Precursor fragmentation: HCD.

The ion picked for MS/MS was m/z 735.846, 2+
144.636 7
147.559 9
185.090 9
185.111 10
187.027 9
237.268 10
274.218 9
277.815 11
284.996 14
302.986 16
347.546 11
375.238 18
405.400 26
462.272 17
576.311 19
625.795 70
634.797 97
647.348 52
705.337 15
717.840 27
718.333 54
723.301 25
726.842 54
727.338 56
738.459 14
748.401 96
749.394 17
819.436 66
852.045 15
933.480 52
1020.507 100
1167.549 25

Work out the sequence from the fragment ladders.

Since the precursor at m/z 735.846 has charge 2+, its neutral mass is 1469.677 Da.

y series (read from the C-terminus; start 19.018, water plus a proton):
y ion 375.238: +356.220 = an unassigned stretch
y ion 462.272: +87.034 = S
y ion 576.311: +114.039 = N
y ion 647.348: +71.037 = A
y ion 748.401: +101.053 = T
y ion 819.436: +71.035 = A
y ion 933.480: +114.044 = N
y ion 1020.507: +87.027 = S
y ion 1167.549: +147.042 = M(+15.99)
Final y -> MH+: 303.14 = maybe M(+15.99) + R; order not shown

From these steps alone: {303.14}M(ox)SNATANS{356.220}.

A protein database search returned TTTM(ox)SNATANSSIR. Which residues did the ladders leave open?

- TTT: calculated 303.143, observed 303.14
- SIR: calculated 356.217, observed 356.220
Total: 1469.678 Da calculated, 1469.677 Da from the precursor.

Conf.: confident, 99%
Peak assignments: 185.090 is b2-H2O | 375.238 is y3 | 462.272 is y4 | 576.311 is y5 | 625.795 is y12-H2O++ | 634.797 is y12++ | 647.348 is y6 | 723.301 is b7 | 726.842 is parent-H2O++ | 727.338 is parent-NH3++ | 748.401 is y7 | 819.436 is y8 | 933.480 is y9 | 1020.507 is y10 | 1167.549 is y11